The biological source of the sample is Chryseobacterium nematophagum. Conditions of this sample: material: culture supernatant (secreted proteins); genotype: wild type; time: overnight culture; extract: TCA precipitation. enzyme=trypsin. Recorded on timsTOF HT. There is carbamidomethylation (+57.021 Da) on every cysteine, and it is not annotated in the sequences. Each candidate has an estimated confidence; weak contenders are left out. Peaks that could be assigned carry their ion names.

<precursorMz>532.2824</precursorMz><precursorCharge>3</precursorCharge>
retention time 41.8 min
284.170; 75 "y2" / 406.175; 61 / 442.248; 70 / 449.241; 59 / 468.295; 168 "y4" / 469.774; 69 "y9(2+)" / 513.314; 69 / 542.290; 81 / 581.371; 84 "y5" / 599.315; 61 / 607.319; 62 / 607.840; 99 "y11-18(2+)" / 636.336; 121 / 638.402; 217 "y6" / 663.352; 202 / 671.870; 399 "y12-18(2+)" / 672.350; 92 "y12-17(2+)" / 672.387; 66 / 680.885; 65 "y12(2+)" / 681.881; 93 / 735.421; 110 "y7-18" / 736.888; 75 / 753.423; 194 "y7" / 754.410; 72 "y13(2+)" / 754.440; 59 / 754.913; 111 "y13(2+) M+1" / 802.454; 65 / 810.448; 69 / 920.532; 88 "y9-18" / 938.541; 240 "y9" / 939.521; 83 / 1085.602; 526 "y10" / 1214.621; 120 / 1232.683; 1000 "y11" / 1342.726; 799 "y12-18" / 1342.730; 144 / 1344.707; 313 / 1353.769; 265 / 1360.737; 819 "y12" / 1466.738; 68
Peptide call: SFQFFGKDGLALHK (99%)
PTMs: none
Molecular formula: C76H111N19O19
Monoisotopic mass: 1593.8304 Da
Bond coverage: 10 of 13
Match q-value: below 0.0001
Order taken from the database: G6-K7, A11-L12, H13-K14